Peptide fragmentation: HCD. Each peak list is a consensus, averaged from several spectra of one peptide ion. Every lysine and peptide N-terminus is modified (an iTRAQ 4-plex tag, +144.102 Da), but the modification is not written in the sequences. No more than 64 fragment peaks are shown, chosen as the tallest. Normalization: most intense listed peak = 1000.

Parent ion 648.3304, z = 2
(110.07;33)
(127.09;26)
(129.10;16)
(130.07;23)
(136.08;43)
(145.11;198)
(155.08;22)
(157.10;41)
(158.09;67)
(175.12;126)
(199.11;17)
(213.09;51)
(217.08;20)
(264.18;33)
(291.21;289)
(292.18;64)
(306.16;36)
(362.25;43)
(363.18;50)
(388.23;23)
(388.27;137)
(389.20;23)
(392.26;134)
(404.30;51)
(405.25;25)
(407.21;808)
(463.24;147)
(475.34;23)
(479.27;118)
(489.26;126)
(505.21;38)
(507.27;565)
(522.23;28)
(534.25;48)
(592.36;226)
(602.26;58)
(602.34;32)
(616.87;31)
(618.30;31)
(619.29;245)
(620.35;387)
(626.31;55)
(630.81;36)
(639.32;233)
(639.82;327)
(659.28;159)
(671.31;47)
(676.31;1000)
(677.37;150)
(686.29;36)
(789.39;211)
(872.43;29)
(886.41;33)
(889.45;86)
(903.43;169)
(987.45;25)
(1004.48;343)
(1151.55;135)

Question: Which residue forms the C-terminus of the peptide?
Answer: Arginine, R.

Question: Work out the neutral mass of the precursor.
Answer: Neutral mass: 1294.646 Da; formula: (m/z − 1.00728) × 2.

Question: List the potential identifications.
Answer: FTNIGPDTMR
Conf.: 99%

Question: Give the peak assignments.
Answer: 127.09: int(GP-CO), 145.11: whole tag, 155.08: int(GP), 158.09: y1-NH3+, 175.12: y1+, 213.09: int(PD), 217.08: int(DT), 264.18: a1+, 292.18: b1+, 306.16: y2+, 389.20: y3-H2O+, 407.21: y3+, 479.27: a3+, 489.26: b3-H2O+, 505.21: y4-NH3+, 507.27: b3+, 522.23: y4+, 592.36: a4+, 602.26: y5-NH3+, 602.34: b4-H2O+, 619.29: y5+, 620.35: b4+, 639.32: precursor-H2O++, 639.82: precursor-NH3++, 659.28: y6-NH3+, 676.31: y6+, 677.37: b5+, 789.39: y7+, 872.43: b7-NH3+, 886.41: y8-NH3+, 889.45: b7+, 903.43: y8+, 987.45: y9-NH3+, 1004.48: y9+

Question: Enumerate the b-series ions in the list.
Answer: b1, b3, b4, b5 and b7.

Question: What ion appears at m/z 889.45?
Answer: Peak at m/z 889.45, assigned b7+: the first 7 residues (FTNIGPD), charge 1+.

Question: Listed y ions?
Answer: y1, y2, y3, y4, y5, y6, y7, y8 and y9.